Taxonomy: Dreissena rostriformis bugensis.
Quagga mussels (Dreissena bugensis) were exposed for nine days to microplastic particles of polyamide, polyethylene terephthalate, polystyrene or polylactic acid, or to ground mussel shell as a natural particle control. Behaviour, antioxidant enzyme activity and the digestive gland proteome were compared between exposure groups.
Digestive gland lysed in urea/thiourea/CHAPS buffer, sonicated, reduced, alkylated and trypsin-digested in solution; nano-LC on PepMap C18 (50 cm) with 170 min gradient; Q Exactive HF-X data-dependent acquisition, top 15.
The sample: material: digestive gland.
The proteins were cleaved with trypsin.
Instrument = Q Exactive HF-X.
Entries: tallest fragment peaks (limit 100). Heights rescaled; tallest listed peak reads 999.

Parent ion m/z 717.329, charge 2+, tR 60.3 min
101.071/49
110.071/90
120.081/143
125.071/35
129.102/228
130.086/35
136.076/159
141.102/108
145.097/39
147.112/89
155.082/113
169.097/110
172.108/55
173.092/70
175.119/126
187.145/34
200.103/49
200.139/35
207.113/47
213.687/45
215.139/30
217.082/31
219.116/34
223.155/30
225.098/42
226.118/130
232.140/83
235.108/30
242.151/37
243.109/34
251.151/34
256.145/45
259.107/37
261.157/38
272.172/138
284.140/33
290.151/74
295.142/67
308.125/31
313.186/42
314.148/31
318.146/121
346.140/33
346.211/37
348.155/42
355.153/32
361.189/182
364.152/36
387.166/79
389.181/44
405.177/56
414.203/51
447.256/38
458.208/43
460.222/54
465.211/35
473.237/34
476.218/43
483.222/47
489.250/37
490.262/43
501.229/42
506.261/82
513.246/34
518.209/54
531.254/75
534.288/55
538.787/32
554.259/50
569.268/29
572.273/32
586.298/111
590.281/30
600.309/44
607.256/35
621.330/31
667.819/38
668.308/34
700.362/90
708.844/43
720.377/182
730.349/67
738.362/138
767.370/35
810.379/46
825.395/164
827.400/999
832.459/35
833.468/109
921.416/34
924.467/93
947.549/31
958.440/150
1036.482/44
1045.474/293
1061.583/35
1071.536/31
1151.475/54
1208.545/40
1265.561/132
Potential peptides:
  APGYSMPGSPQEGR | 99%
Elemental formula: C60H92N18O21S | Matched intensity: 45% | Bonds covered: 11 of 13 | From protein: Phosphatidylinositol-glycan-specific phospholipase D (DPMN_177083, A0A9D4E841) | Residues: 430-443 | Cleavage: one end was not made by the enzyme | Order taken from the database: A1-P2, G8-S9
Peak labels: 101.07 is Q immonium; 136.08 is Y immonium; 141.10 is a2; 155.08 is internal PG; 169.10 is b2; 175.12 is y1; 226.12 is b3; 232.14 is y2; 308.13 is internal GYS; 318.15 is internal PGY; 361.19 is y3; 389.18 is b4; 405.18 is internal PGYS; 414.20 is y8^2; 458.21 is b5-H2O; 476.22 is b5; 489.25 is y4; 569.27 is y5-NH3; 586.30 is y5; 607.26 is b6; 730.35 is y7; 810.38 is y8-NH3; 827.40 is y8; 958.44 is y9; 1045.47 is y10; 1208.55 is y11; 1265.56 is y12